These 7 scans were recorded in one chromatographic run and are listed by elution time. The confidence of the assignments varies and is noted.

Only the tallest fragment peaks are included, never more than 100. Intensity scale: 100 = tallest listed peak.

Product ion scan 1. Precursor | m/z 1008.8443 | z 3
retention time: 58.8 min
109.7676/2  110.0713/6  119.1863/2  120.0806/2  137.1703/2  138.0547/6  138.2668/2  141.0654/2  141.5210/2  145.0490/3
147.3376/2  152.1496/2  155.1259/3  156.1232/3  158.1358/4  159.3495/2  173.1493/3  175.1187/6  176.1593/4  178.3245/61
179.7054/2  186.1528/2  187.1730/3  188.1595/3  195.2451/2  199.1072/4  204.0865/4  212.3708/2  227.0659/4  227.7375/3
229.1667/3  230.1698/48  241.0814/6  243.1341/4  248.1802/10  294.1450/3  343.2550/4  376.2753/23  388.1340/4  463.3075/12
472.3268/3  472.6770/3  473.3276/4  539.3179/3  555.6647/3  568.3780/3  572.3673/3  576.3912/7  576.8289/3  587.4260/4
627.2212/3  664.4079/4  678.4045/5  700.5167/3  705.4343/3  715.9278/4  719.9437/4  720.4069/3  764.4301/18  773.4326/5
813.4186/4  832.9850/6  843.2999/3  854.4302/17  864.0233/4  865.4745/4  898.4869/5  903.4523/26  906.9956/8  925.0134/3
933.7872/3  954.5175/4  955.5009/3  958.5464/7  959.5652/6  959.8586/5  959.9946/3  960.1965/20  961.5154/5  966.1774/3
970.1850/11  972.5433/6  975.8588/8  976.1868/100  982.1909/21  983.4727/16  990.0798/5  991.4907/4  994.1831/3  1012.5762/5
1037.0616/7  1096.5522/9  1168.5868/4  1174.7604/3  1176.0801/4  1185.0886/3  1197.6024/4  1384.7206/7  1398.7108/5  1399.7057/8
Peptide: (+229.16)-LRSK(+229.16)EATEGDT(+79.97)TTLQ(+0.98)C(+45.99)ELSK(+229.16)
ID confidence: 90%
Precursor error: -1.8 ppm
Matched intensity: 42%
Assigned peaks: 230.17 [intact tag], 343.26 [b1], 376.28 [y1], 463.31 [y2], 472.33 [b4^2], 568.38 [b3-H2O], 572.37 [b6^2], 576.39 [y3], 678.40 [b8-H2O^2], 705.43 [y4], 715.93 [b9^2], 764.43 [b10-H2O^2], 773.43 [b10^2], 854.43 [y5], 865.47 [b12-H3PO4^2], 972.54 [b14-H3PO4^2], 976.19 [prec-H3PO4^3], 983.47 [y6], 1037.06 [b15-H3PO4^2], 1096.55 [y7], 1176.08 [b17-H3PO4^2], 1197.60 [y8]

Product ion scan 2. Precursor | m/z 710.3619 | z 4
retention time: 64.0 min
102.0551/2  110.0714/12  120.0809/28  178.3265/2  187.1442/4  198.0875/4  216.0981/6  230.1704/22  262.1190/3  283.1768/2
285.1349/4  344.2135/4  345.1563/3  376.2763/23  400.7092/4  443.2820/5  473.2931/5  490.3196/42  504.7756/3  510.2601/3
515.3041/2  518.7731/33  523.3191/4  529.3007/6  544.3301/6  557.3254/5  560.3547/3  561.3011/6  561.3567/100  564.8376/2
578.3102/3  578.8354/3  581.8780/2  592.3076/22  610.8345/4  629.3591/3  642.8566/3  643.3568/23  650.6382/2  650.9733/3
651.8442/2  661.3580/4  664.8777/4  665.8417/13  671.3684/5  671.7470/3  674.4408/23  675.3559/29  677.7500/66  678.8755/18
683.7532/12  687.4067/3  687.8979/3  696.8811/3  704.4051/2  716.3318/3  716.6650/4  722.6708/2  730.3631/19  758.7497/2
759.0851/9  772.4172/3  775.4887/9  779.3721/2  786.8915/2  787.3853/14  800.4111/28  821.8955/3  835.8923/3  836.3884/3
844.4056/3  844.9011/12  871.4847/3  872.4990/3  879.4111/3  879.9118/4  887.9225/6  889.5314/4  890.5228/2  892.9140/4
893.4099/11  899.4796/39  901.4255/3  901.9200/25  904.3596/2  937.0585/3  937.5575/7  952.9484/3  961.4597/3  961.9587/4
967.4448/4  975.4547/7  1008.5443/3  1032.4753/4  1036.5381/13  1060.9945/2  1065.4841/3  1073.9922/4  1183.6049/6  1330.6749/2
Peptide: (+229.16)-NVNNEVHFFENN(+0.98)NFNTIANK(+229.16)
ID confidence: 50%
Next best: (+229.16)-NVNNEVHFFENNN(+0.98)FNTIANK(+229.16) 40%; (+229.16)-NVNNEVHFFEN(+0.98)NNFNTIANK(+229.16) 5%
The doubt is over which residue is modified.
Assigned peaks (first sequence): 102.06 [imm E], 110.07 [imm H], 120.08 [imm F], 198.09 [int. NT-H2O], 216.10 [int. NT], 230.17 [intact tag], 262.12 [int. NF], 285.13 [int. HF], 344.21 [b1], 376.28 [y1], 443.28 [b2], 473.29 [y2-NH3], 490.32 [y2], 510.26 [b7-NH3^2], 518.77 [b7^2], 544.33 [y3-NH3], 557.33 [b3], 561.36 [y3], 592.31 [b8^2], 665.84 [b9^2], 671.37 [b4], 674.44 [y4], 730.36 [b10^2], 772.42 [a5], 775.49 [y5], 787.39 [b11^2], 800.41 [b5], 835.89 [b12-H2O^2], 836.39 [b12-NH3^2], 844.90 [b12^2], 871.48 [a6], 872.50 [y6-NH3], 889.53 [y6], 892.91 [b13-H2O^2], 893.41 [b13-NH3^2], 899.48 [b6], 901.92 [b13^2], 961.96 [y14-NH3^2], 975.45 [b14^2], 1008.54 [a7], 1032.48 [b15^2], 1036.54 [b7], 1073.99 [b16-H2O^2], 1183.60 [b8], 1330.67 [b9]

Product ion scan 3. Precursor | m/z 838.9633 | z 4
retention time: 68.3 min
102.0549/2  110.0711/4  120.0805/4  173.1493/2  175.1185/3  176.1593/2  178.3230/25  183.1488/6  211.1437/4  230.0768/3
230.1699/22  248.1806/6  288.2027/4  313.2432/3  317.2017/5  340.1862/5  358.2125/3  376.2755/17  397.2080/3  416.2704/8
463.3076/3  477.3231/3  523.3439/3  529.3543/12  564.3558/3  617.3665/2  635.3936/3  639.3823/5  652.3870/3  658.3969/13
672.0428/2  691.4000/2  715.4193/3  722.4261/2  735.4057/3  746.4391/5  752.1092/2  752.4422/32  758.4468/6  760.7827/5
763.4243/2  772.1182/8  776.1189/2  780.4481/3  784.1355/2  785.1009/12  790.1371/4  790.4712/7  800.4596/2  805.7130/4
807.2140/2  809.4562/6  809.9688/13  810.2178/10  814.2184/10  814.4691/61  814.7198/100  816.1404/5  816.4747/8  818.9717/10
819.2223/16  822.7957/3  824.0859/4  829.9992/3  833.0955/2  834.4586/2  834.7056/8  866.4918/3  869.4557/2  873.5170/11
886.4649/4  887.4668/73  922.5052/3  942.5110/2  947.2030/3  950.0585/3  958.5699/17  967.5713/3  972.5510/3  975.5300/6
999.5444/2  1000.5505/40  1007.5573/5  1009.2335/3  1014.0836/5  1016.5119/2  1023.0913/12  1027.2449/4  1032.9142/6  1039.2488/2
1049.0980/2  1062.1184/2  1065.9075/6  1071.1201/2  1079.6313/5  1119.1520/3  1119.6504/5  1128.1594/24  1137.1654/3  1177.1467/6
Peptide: (+229.16)-SVLEGGDIPLQ(+0.98)GLSGLK(+229.16)RPS(+79.97)SSASTK(+229.16)
ID confidence: 90%
Precursor error: -0.5 ppm
Matched intensity: 64%
Assigned peaks: 102.05 [imm E], 183.15 [int. IP-CO], 211.14 [int. IP], 230.08 [int. GGD], 230.17 [intact tag], 317.20 [b1], 340.19 [int. PLQ(+0.98)], 376.28 [y1], 397.21 [int. PLQ(+0.98)G], 416.27 [b2], 477.32 [y2], 529.35 [b3], 564.36 [y3], 635.39 [y4], 658.40 [b4], 672.04 [y15^3], 715.42 [b5], 722.43 [y5], 760.78 [b18^3], 785.10 [y18^3], 809.46 [y6], 814.47 [prec-H3PO4^4], 814.72 [prec-H3PO4^4 M+1], 822.80 [y19^3], 830.00 [y12-H3PO4^2], 834.46 [prec-H2O^4], 834.71 [prec-NH3^4], 869.46 [b7-H2O], 873.52 [y13-H3PO4^2], 887.47 [b7], 922.51 [y13^2], 958.57 [y15-H3PO4^2], 972.55 [a8], 975.53 [y8-H3PO4], 1000.55 [b8], 1007.56 [y15^2], 1023.09 [y16-H3PO4^2], 1079.63 [y17-H3PO4^2], 1128.16 [y18-H3PO4^2], 1177.15 [y18^2]

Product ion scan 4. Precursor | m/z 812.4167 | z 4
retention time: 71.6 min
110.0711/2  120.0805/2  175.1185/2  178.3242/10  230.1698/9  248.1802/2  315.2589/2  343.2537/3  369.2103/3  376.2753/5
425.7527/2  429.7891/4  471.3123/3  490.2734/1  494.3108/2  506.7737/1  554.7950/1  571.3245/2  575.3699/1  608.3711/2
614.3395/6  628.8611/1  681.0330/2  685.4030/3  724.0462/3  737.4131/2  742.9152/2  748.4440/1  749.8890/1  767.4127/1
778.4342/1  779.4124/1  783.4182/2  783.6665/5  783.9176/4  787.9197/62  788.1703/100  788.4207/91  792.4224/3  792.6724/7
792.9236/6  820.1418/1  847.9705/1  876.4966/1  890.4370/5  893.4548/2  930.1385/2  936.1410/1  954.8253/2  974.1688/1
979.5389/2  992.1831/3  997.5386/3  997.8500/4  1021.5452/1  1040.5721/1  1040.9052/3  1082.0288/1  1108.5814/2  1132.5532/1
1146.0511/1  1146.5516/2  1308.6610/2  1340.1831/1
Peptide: (+229.16)-IQHELEEAEERADIAES(+79.97)Q(+0.98)VNK(+229.16)LR
ID confidence: 75%
Next best: (+229.16)-IQHELEEAEERADIAES(+79.97)QVN(+0.98)K(+229.16)LR 10%
Assigned peaks (first sequence): 110.07 [imm H], 175.12 [y1], 230.17 [intact tag], 315.26 [a1], 343.25 [b1], 369.21 [b4^2], 425.75 [b5^2], 429.79 [y5^2], 471.31 [b2], 490.27 [b6^2], 494.31 [y6^2], 554.80 [b7^2], 608.37 [b3], 628.86 [y9-H3PO4^2], 685.40 [y10-H3PO4^2], 737.41 [b4], 742.92 [y11-H3PO4^2], 778.43 [y12-H3PO4^2], 787.92 [prec-H3PO4^4], 788.17 [prec-H3PO4^4 M+1], 788.42 [prec-H3PO4^4 M+2], 890.44 [b13^2], 979.54 [b6], 1108.58 [b7], 1146.05 [b18-H3PO4^2], 1146.55 [b18-H3PO4^2 M+1], 1308.66 [b9]

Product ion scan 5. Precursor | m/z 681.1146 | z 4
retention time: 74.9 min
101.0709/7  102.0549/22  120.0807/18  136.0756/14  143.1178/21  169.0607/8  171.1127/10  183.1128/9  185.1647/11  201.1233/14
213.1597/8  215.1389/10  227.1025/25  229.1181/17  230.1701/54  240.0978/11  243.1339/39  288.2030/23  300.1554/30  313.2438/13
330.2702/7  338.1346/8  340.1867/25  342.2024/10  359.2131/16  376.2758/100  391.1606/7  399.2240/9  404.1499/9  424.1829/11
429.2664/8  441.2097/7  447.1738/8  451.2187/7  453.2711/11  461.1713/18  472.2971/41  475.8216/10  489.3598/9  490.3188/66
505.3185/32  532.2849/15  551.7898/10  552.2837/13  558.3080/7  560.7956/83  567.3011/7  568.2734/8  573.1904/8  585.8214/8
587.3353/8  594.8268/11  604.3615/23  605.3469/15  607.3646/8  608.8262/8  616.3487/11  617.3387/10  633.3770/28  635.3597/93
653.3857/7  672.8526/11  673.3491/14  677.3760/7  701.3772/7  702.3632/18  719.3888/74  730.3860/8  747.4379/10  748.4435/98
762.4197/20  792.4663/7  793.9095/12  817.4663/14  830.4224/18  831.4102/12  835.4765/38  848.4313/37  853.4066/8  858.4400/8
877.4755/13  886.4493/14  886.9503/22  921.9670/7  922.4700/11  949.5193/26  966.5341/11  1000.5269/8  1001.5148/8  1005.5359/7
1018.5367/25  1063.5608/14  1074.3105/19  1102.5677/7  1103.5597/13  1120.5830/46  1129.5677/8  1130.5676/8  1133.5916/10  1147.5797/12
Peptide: (+229.16)-ELYLSNNGIEVIEGLEN(+0.98)NNK(+229.16)
ID confidence: 60%
Next best: (+229.16)-ELYLSNNGIEVIEGLENN(+0.98)NK(+229.16) 40%
The doubt is over which residue is modified.
Assigned peaks (first sequence): 102.05 [imm E], 136.08 [imm Y], 143.12 [int. GI-CO], 171.11 [int. GI], 183.11 [int. LS-H2O], 185.16 [int. VI-CO], 201.12 [int. LS], 213.16 [int. VI], 215.14 [int. IE-CO], 229.12 [int. EV], 230.17 [intact tag], 243.13 [int. IE], 300.16 [int. GIE], 342.20 [int. IEV], 359.21 [b1], 376.28 [y1], 399.22 [int. GIEV], 472.30 [b2], 490.32 [y2], 587.34 [y3-NH3], 604.36 [y3], 607.36 [a3], 635.36 [b3], 701.38 [y4-H2O], 702.36 [y4-NH3], 719.39 [y4], 748.44 [b4], 817.47 [b5-H2O], 830.42 [y5-H2O], 831.41 [y5-NH3], 835.48 [b5], 848.43 [y5], 949.52 [b6], 1000.53 [y7-H2O], 1001.51 [y7-NH3], 1018.54 [y7], 1063.56 [b7], 1102.57 [b8-H2O], 1103.56 [b8-NH3], 1120.58 [b8], 1129.57 [y8-H2O], 1130.57 [y8-H2O M+1], 1147.58 [y8]

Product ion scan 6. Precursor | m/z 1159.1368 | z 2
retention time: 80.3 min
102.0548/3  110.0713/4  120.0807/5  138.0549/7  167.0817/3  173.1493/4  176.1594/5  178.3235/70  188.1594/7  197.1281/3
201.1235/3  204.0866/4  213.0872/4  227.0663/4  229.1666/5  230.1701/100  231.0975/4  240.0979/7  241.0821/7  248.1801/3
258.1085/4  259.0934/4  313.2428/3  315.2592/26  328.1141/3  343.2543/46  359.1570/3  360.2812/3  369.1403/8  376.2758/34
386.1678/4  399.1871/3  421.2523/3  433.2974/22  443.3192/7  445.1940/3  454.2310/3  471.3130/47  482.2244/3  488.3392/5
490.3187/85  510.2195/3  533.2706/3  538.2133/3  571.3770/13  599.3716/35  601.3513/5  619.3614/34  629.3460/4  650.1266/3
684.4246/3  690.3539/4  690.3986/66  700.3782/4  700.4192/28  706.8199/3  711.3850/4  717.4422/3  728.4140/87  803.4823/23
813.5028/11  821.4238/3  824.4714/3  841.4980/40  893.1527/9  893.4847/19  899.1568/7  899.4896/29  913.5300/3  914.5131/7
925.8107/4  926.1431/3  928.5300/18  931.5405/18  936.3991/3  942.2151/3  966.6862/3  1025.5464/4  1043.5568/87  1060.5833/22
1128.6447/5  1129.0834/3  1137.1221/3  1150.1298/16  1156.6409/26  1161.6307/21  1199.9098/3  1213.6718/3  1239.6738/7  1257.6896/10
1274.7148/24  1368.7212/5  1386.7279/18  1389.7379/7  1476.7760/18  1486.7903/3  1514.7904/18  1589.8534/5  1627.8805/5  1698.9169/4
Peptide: (+229.16)-LQQEISDLTEQIAEGGK(+229.16)
ID confidence: 99%
Precursor error: +0.5 ppm
Matched intensity: 79%
Termini: one end was not made by the enzyme
Assigned peaks: 102.05 [imm E], 201.12 [int. IS], 213.09 [int. TE-H2O], 230.17 [intact tag], 231.10 [int. TE], 240.10 [int. QE-H2O], 258.11 [int. QE], 315.26 [a1], 343.25 [b1], 359.16 [int. TEQ], 376.28 [y1], 386.17 [int. QQE], 433.30 [y2], 443.32 [a2], 445.19 [int. EISD], 471.31 [b2], 490.32 [y3], 571.38 [a3], 599.37 [b3], 601.35 [y4-H2O], 619.36 [y4], 629.35 [y10-NH3^2], 690.40 [y5], 700.42 [a4], 711.39 [b4-NH3], 728.41 [b4], 803.48 [y6], 813.50 [a5], 824.47 [b5-NH3], 841.50 [b5], 913.53 [y7-H2O], 914.51 [y7-NH3], 928.53 [b6], 931.54 [y7], 1025.55 [b7-H2O], 1043.56 [b7], 1060.58 [y8], 1128.64 [a8], 1150.13 [prec-H2O^2], 1156.64 [b8], 1161.63 [y9], 1239.67 [b9-H2O], 1257.69 [b9], 1274.71 [y10], 1368.72 [b10-H2O], 1386.73 [b10], 1389.74 [y11], 1476.78 [y12], 1486.79 [a11], 1514.79 [b11], 1589.85 [y13], 1627.88 [b12], 1698.92 [b13]

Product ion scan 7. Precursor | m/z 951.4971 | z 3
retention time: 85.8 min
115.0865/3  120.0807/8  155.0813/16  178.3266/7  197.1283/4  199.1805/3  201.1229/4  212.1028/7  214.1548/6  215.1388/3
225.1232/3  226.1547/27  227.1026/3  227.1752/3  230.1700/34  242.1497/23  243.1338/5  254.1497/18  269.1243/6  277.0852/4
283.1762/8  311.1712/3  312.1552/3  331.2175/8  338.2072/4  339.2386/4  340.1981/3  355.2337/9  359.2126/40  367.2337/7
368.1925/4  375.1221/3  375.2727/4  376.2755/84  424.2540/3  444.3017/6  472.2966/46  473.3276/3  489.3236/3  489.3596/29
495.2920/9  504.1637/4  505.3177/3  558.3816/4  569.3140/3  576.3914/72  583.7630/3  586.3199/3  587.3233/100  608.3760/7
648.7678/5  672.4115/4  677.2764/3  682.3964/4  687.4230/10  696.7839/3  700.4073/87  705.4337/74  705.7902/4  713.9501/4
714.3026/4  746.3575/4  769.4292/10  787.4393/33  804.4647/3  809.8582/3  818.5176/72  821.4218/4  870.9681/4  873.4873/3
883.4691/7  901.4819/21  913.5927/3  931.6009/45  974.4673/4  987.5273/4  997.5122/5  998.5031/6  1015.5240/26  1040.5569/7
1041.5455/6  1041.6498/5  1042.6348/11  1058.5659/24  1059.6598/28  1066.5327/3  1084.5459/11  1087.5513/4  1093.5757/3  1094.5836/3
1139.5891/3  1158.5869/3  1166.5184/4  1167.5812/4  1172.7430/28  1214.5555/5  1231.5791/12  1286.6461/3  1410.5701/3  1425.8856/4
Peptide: (+229.16)-ELDLSNNC(+45.99)M(+15.99)GGPGVLQLLESLK(+229.16) selected as M+2
ID confidence: 95%
Matched intensity: 81%
Assigned peaks: 155.08 [int. GP], 199.18 [int. LL-CO], 201.12 [int. LS], 212.10 [int. GGP], 214.15 [int. LQ-CO], 215.14 [int. LE-CO], 225.12 [int. LE-H2O], 227.18 [int. LL], 230.17 [intact tag], 242.15 [int. LQ], 243.13 [int. LE], 254.15 [int. PGV], 269.12 [int. GGPG], 311.17 [int. GPGV], 331.22 [a1], 355.23 [int. LQL], 359.21 [b1], 367.23 [int. PGVL], 376.28 [y1], 444.30 [a2], 472.30 [b2], 489.36 [y2], 495.29 [int. PGVLQ], 558.38 [y3-H2O], 569.31 [b3-H2O], 576.39 [y3], 587.32 [b3], 608.38 [int. PGVLQL], 672.41 [a4], 682.40 [b4-H2O], 687.42 [y4-H2O], 700.41 [b4], 705.43 [y4], 769.43 [b5-H2O], 787.44 [b5], 818.52 [y5], 873.49 [a6], 883.47 [b6-H2O], 901.48 [b6], 913.59 [y6-H2O], 931.60 [y6], 987.53 [a7], 997.51 [b7-H2O], 998.50 [b7-NH3], 1015.52 [b7], 1041.65 [y7-H2O], 1042.63 [y7-NH3], 1059.66 [y7], 1172.74 [y8], 1425.89 [y11]

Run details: In terms of species, the sample is from Mus musculus. Experimental condition: strain: C57BL/6J; material: quadriceps muscle; extract: TiO2 phosphopeptide enrichment (acetyl-lysine flow-through); sex: male; mixed groups: young, aged, aged + Corylin, pooled reference. Proteins were proteolysed with trypsin. Instrument of acquisition: Orbitrap Fusion Lumos.